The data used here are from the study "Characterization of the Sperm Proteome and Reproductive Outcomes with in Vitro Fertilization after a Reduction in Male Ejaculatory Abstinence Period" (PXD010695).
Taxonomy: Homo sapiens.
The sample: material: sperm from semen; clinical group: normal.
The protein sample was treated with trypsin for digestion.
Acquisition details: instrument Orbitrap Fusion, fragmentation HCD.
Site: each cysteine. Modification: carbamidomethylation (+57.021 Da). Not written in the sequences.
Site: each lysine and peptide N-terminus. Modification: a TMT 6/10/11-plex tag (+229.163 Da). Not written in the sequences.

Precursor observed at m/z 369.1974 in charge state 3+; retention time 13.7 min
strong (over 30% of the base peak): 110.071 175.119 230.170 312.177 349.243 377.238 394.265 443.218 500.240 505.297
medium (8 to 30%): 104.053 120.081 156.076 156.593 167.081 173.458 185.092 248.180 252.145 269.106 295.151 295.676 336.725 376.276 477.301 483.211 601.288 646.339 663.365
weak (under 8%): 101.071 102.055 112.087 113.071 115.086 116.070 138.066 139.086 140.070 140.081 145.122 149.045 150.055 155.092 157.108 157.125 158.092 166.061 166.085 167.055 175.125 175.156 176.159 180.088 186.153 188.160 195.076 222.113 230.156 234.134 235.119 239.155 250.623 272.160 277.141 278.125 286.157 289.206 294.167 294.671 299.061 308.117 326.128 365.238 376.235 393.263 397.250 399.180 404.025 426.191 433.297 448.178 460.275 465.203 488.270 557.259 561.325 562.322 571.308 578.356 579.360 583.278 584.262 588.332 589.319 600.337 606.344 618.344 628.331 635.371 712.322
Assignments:
  175.12 y1
  312.18 y2
  156.59 y2^2
  443.22 y3
  222.11 y3^2
  500.24 y4
  250.62 y4^2
  601.29 y5
  377.24 b1
  505.30 b2
  606.34 b3
  663.37 b4
  157.11 y1-18
  158.09 y1-17
  294.17 y2-18
  295.15 y2-17
  426.19 y3-17
  483.21 y4-17
  583.28 y5-18
  584.26 y5-17
  712.32 y6-17
  488.27 b2-17
  588.33 b3-18
  589.32 b3-17
  646.34 b4-17
  349.24 a1
  477.30 a2
  635.37 a4
  269.11 int. MH
  326.13 int. GMH
  101.07 Q immonium
  104.05 M immonium
  110.07 H immonium
  112.09 R-17 immonium
  120.08 F immonium
  230.17 whole tag
Likeliest peptide: FQTGMHR
Est. probability: 99%
Mods: only the fixed ones | Molecular formula: C45[13C]4H77N14[15N]O12S | Monoisotopic mass: 1104.5701 Da | Mass error: +0.2 ppm | Share of listed intensity explained: 64% | Backbone bonds with an ion: 6 of 6 | Protein: Anaphase-promoting complex subunit 1 (ANAPC1, Q9H1A4) | Protein positions: 1336-1342 | Observed mass: 1104.570 Da | Residues the ladder does not order: none